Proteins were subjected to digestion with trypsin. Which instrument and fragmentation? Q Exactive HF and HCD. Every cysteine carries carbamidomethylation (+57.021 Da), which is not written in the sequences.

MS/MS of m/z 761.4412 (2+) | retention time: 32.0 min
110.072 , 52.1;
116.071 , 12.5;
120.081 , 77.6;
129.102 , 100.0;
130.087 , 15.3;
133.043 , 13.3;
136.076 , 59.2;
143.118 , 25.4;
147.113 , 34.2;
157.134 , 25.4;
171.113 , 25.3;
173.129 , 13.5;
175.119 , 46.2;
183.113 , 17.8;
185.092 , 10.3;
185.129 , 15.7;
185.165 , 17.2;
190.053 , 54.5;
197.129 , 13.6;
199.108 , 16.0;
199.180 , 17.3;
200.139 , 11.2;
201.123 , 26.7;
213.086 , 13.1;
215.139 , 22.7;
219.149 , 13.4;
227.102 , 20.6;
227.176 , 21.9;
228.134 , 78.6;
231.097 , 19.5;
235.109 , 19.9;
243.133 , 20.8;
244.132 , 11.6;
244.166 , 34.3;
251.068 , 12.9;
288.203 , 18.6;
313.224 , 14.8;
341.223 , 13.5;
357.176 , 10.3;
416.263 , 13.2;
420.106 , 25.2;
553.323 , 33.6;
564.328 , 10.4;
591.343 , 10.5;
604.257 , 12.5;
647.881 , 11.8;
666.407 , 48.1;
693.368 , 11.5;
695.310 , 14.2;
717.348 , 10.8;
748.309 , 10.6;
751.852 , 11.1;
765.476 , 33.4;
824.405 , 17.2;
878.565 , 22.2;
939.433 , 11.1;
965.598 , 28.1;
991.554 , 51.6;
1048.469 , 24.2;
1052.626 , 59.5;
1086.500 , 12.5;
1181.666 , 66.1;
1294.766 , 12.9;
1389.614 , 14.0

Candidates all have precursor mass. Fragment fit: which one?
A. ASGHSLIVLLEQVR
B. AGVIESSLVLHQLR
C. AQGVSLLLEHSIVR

AGVIESSLVLHQLR, labeled B.

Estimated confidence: confident
Ions assigned: {"imm H": 110.072, "y1": 175.119, "a3": 200.139, "b3": 228.134, "y2": 288.203, "a4": 313.224, "b4": 341.223, "y3": 416.263, "y4": 553.323, "y10²⁺": 591.343, "y11²⁺": 647.881, "y5": 666.407, "y6": 765.476, "y7": 878.565, "y8": 965.598, "y9": 1052.626, "y10": 1181.666, "y11": 1294.766}